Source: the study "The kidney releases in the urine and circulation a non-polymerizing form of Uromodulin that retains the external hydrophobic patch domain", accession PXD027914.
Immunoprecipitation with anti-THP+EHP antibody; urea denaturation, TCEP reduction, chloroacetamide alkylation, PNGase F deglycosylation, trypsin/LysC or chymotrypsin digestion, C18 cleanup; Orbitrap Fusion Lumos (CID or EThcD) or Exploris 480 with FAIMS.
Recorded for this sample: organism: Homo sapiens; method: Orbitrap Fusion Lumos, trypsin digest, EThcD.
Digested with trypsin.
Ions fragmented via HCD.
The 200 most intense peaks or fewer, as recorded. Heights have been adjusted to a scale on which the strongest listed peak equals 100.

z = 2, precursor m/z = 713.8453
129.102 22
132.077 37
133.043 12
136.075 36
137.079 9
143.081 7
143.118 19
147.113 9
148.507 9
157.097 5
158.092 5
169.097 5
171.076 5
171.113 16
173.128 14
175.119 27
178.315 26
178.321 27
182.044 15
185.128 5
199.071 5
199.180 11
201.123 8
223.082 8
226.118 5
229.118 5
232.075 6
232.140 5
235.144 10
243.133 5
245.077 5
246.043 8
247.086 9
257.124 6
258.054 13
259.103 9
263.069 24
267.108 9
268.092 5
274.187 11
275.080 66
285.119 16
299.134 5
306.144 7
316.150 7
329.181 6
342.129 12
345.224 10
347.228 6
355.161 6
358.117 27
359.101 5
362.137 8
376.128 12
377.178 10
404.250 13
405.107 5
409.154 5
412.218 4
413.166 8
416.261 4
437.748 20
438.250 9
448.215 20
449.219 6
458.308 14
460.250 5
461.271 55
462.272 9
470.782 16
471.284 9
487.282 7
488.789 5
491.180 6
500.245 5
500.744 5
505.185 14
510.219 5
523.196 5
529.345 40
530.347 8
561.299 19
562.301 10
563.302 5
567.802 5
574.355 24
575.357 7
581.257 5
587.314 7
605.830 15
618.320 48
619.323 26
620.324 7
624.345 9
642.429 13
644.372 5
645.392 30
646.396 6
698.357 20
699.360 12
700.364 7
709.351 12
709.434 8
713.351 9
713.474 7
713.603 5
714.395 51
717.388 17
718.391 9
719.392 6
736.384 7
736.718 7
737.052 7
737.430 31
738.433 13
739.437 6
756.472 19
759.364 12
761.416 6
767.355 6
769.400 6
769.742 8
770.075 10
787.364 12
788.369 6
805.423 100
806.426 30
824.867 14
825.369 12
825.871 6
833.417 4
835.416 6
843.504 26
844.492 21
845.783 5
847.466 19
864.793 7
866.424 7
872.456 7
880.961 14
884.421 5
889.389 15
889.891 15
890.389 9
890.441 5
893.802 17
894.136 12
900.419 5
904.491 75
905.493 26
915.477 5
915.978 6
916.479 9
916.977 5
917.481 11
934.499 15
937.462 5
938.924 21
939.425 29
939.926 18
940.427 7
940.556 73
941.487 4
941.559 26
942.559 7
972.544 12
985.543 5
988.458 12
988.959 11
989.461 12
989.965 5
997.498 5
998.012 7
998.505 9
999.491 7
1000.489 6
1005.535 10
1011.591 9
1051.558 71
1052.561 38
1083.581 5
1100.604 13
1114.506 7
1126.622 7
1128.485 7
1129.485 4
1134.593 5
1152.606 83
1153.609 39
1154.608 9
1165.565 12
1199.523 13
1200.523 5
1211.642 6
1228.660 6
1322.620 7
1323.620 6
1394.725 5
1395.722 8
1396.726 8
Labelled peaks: 147.113: y1 +K | 347.228: y3 +SL | 404.250: y4 +G | 461.271: y5 +G | 574.355: y6 +I | 645.392: y7 +A | 805.423: y8 +C(cam) | 904.491: y9 +V | 1051.558: y10 +F | 1152.606: y11 +T | 275.080: b2 +NC(cam) | 376.128: b3 +T | 523.196: b4 +F | 129.102: y1-H2O | 1134.593: y11-H2O | 567.802: y11-H2O^2 | 258.054: b2-NH3 | 358.117: b3-H2O | 359.101: b3-NH3 | 505.185: b4-H2O | 247.086: a2 | 409.154: internal C(cam)TF | 133.043: Imm-C(cam) | 462.272: y5 iso1 | 575.357: y6 iso1 | 646.396: y7 iso1 | 806.426: y8 iso1 | 905.493: y9 iso1 | 1052.561: y10 iso1 | 1153.609: y11 iso1 | 1154.608: y11 iso2
Match: NC(cam)TFVC(cam)AIGGSLK [very high]
Modifications: carbamidomethylation on C2 and carbamidomethylation on C6 | Precursor mass error: +1.1 ppm | Bonds covered: 10 of 12 | Observed mass: 1425.676 Da
Another precursor seems to contribute: VASGNLVTARPIGVLEGVDYHHTGEVR, 4+, precursor 712.38. Ions: 171.113: b2 | 175.119: y1 | 274.187: y2 | 460.250: y4 | 561.299: y5 | 698.357: y6 | 835.416: y7